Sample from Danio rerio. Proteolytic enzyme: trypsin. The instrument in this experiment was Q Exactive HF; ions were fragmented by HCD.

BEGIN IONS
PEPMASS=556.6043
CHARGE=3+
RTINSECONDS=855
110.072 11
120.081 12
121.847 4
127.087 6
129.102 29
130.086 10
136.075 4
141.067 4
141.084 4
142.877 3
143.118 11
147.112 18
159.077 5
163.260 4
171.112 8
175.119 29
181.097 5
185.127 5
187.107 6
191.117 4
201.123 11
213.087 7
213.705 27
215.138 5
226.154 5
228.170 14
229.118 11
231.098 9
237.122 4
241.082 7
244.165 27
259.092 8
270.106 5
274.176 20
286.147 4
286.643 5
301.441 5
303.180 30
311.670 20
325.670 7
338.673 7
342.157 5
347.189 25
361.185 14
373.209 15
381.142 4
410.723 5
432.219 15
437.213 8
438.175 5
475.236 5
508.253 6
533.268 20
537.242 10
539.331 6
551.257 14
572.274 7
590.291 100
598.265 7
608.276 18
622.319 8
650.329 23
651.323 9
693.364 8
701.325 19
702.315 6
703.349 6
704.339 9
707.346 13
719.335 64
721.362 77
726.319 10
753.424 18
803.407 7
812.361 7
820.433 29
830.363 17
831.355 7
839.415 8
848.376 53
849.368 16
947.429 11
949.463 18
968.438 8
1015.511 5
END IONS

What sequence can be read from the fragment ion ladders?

Precursor (3+) at m/z 556.6043: neutral mass 1666.791 Da.

y ladder (C-terminus first), start = water + proton (19.018):
y1 175.119: +156.101 = R
y2 303.180: +128.061 = Q
y3 432.219: +129.039 = E
y4 533.268: +101.049 = T
y5 590.291: +57.023 = G
y6 719.335: +129.044 = E
y7 848.376: +129.041 = E
y8 947.429: +99.053 = V
Gap between the last y ion and the whole peptide (MH+): 720.37 = a gap (residues unknown)

b ladder as read from the N-terminus, with a proton (1.007) as the base:
b2 171.112: +170.105 = tentatively A + V, or G + L/I, order unknown
b4 437.213: +266.101 = tentatively E + H, order unknown
b5 551.257: +114.044 = N
b6 650.329: +99.072 = V
b7 721.362: +71.033 = A
b8 820.433: +99.071 = V
b9 949.463: +129.030 = E

That gives {170.105}{266.101}NVAVEEGTEQR; these steps do not settle the rest.

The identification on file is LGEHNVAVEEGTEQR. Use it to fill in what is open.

170.105 Da is LG, whose residues add up to 170.106.
266.101 Da is EH, whose residues add up to 266.102.
Peptide mass: 1666.791 Da (calculated).

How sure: firm, 99%
Annotation: y1 (175.119), y2 (303.180), y3 (432.219), y4 (533.268), y5 (590.291), y6 (719.335), y7 (848.376), y8 (947.429), b2 (171.112), b4 (437.213), b5 (551.257), b6 (650.329), b6^2 (325.670), b7 (721.362), b7^2 (361.185), b8 (820.433), b8^2 (410.723), b9 (949.463), b9^2 (475.236), y2-17 (286.147), y5-18 (572.274), y5-18^2 (286.643), y6-18 (701.325), y6-17 (702.315), y7-18 (830.363), y7-17 (831.355), b7-18 (703.349), b7-17 (704.339), b8-17 (803.407), a2 (143.118), a7 (693.364), internal-GT-18 (141.067), internal-GT (159.077), internal-VE-28 (201.123), internal-TE-18 (213.087), internal-VE (229.118), internal-TE (231.098), internal-EE-18 (241.082), internal-EE (259.092), internal-GEHN (438.175), H immonium (110.072)